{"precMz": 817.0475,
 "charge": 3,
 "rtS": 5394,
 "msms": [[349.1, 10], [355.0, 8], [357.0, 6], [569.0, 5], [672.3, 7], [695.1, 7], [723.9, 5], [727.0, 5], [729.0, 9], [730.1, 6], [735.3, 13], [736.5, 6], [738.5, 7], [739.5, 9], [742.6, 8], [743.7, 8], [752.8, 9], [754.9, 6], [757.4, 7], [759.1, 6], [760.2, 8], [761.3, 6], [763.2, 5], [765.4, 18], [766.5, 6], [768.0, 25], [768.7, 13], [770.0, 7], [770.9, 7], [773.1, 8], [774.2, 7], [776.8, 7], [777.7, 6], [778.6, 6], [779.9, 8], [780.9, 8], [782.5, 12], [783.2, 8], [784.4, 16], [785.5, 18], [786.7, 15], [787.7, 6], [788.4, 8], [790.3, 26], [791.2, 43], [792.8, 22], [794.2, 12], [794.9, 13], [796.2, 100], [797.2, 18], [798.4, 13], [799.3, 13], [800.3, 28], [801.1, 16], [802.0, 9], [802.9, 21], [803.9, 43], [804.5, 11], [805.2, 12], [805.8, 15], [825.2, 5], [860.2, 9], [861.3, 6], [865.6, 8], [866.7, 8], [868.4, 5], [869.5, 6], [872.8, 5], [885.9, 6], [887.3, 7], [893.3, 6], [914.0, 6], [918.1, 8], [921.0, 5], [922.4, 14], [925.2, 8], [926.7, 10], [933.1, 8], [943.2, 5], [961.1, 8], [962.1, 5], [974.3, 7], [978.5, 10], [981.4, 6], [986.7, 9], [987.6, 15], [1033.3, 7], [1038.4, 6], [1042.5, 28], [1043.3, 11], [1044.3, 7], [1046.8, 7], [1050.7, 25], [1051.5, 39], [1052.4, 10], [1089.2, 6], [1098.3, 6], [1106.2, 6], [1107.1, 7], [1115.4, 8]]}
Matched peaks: y14(2+) at 922.4 | b2 at 349.1 | y6 at 860.2 | y17(2+) at 1115.4 | y10(2+) at 672.3 | y6+i at 861.3
Hits:
1. (+57.02)-YQQELEEEIKELYENFC(+57.02)K	0.85
Mods: carbamidomethylation on the N-terminus and carbamidomethylation on C17
Formula: C108H161N25O38S
Calculated monoisotopic mass: 2448.1155 Da
Mass error: +2.1 ppm
Bond coverage: 5 of 17
Order not fixed by the main ion series: Q3-E4, L5-E8, I9-L12, Y13-K18

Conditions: The proteins underwent trypsin digestion. The peptide ions were fragmented by CID. Fragment masses are of low resolution, good to about 0.5 m/z.